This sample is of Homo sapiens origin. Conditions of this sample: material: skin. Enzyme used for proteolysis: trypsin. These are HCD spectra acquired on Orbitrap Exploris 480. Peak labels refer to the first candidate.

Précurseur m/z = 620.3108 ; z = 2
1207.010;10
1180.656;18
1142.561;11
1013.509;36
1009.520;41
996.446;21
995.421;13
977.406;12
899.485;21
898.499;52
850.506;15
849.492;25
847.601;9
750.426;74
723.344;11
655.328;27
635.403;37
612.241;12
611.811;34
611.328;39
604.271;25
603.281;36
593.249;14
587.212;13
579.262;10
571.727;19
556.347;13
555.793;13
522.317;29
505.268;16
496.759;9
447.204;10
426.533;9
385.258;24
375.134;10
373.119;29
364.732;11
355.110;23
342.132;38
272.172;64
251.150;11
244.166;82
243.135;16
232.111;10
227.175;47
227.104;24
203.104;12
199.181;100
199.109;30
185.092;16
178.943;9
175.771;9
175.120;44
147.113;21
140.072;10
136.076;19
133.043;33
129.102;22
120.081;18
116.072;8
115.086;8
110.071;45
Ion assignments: 110.071 -> H immonium | 133.043 -> C(cam) immonium | 175.120 -> y1 | 203.104 -> a2 | 272.172 -> y2 | 373.119 -> b3-H2O | 375.134 -> internal-C(+57.02)VD | 385.258 -> y3 | 496.759 -> y8-NH3^2 | 505.268 -> y8^2 | 522.317 -> y4 | 555.793 -> y9^2 | 587.212 -> b5-H2O | 635.403 -> y5 | 750.426 -> y6 | 849.492 -> y7 | 1009.520 -> y8
ID: ETC(+57.02)VDLHLPR
P(correct): 99%
Runners-up: none found
Modified residues: carbamidomethylation on C3; Elemental formula: C52H86N16O17S; Monoisotopic mass: 1238.6078 Da; Order not shown by the fragments: none